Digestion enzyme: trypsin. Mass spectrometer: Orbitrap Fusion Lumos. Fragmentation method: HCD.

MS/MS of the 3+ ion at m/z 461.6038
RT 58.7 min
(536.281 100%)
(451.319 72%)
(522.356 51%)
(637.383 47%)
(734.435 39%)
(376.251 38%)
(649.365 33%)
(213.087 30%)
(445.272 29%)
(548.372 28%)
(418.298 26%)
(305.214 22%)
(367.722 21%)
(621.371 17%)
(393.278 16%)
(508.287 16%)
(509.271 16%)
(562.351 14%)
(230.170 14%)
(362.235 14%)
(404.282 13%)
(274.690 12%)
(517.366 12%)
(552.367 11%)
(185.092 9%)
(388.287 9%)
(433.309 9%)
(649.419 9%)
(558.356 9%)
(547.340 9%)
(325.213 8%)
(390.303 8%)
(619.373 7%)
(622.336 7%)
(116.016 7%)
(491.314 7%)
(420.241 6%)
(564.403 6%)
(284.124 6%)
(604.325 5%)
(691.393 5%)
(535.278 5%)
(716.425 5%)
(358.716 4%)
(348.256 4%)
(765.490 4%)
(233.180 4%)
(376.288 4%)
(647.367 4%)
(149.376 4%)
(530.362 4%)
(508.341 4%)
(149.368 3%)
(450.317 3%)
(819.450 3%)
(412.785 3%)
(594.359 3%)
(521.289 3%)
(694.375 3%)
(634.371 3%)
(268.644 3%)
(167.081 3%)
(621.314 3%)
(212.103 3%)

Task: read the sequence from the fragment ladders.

The precursor at m/z 461.6038, charge 3+, has a neutral mass of 1381.790 Da.

With water plus a proton (19.018) as the starting point, the y ladder from the C-terminus reads:
y1 451.319: +432.301 = K(+304.21)
y2 522.356: +71.037 = A
y3 637.383: +115.027 = D
y4 734.435: +97.052 = P
Whole peptide (MH+) minus the last y ion: 648.36 = an open gap

Stepping through the b ions from the N-terminus, beginning from a proton (1.007):
b1 376.251: +375.244 = A with the terminal +304.21
b2 536.281: +160.030 = C(+57.02)
b3 649.365: +113.084 = L/I

Peptide: [TMTpro]-AC[Carbamidomethyl]LPDAK[TMTpro] | calculated mass: 1381.788 Da. Caveat: nothing in these steps tells L from I.

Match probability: 0.99
Ion assignments:
ion	m/z
y_1	451.32
y_2	522.36
y_3	637.38
y_4	734.44
y_4²⁺	367.72
b_1	376.25
b_2	536.28
b_3	649.37
y_1-H2O	433.31
y_3-H2O	619.37
y_4-H2O	716.43
y_4-H2O²⁺	358.72
a_1	348.26
a_2	508.29
a_3	621.37
internal PD-CO	185.09
internal PD	213.09
internal PDA	284.12
cleaved tag	305.21